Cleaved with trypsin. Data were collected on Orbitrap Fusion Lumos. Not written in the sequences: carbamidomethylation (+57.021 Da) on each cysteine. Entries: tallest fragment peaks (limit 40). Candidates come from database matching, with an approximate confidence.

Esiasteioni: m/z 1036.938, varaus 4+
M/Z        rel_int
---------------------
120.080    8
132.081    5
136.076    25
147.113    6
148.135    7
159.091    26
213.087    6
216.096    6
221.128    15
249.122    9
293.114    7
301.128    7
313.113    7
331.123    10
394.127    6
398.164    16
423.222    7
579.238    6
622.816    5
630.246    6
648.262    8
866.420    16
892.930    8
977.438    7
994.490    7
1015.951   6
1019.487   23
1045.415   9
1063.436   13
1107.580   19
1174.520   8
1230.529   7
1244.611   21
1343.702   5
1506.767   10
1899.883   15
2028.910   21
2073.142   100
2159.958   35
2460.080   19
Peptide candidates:
  FTSQDSPDGQYENSEGGWMEDYDYVHLQGKEEFEK, highly likely
PTMs: none; Matched intensity: 72%; Cleavages seen: 16 of 34; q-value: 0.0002; Stretches of unproven order: F1-T2, S3-D5, S6-Q10, Y11-E15, G16-W18, Y22-D23, G29-E32, F33-E34
Peak labels: 120.08 = imm(F); 136.08 = imm(Y); 147.11 = y1; 159.09 = imm(W); 213.09 = int(PD); 216.10 = int(SQ); 221.13 = a2; 249.12 = b2; 293.11 = int(YE); 301.13 = int(GGW); 313.11 = int(SQD-H2O); 331.12 = int(SQD); 394.13 = int(DYD); 398.16 = int(PDGQ); 423.22 = y3; 579.24 = b5; 622.82 = y10(2+); 648.26 = b6-H2O; 866.42 = y7; 892.93 = y14(2+); 977.44 = y8-NH3; 994.49 = y8; 1045.42 = b10-H2O; 1063.44 = b10; 1107.58 = y9; 1230.53 = y20(2+); 1244.61 = y10; 1343.70 = y11; 1506.77 = y12; 1899.88 = y15; 2028.91 = y16; 2159.96 = y17; 2460.08 = y20